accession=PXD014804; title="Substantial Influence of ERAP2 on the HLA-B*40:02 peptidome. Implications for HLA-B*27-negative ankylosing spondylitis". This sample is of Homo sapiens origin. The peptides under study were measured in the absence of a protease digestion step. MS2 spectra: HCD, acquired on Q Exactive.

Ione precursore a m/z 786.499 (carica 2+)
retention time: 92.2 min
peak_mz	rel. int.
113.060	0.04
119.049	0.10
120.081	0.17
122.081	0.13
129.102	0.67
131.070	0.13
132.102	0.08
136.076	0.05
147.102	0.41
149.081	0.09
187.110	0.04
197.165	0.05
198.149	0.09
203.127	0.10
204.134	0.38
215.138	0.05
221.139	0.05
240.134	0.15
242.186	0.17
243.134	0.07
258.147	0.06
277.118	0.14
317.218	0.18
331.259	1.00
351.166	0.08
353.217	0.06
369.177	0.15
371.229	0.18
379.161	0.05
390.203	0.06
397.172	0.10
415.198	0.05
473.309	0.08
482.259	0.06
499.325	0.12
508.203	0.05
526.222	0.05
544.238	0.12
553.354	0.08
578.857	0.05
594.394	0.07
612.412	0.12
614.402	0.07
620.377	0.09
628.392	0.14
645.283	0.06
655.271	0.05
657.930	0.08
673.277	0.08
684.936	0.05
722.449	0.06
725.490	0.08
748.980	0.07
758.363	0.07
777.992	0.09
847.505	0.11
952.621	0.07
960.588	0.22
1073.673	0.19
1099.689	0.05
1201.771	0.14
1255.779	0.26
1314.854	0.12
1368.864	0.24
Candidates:
- KEIKILNIFGVIKG - very strong, 99%
PTMs: none
Molecular formula: C75H130N18O18
Intensity explained: 48%
Bonds covered: 12 of 13
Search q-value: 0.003
From protein: Transferrin receptor protein 1 (TFRC, P02786)
Residues: 382-395
Species: Homo sapiens
Precursor neutral mass: 1570.983 Da
Order taken from the database: N7-I8
Peak labels: y2 (204.134); b11 (1255.779); b12 (1368.864); y9 (960.588); y10 (1073.673); y3 (317.218); b3 (371.229); imm(F) (120.081); int. IK (242.186); b2-H2O (240.134); y11 (1201.771); b11 2+ (628.392); b5 (612.412); y12 (1314.854); b4 (499.325); y8 (847.505); prec-NH3 2+ (777.992); y6 (620.377); y5 (473.309); b6 (725.490); y12 2+ (657.930); b8 (952.621); int. EI (243.134); b5-H2O (594.394); b13 2+ (748.980); y13 2+ (722.449); b3-H2O (353.217); b2 (258.147); b9 (1099.689); b12 2+ (684.936); b10 2+ (578.857); int. EI-CO (215.138); y2-NH3 (187.110)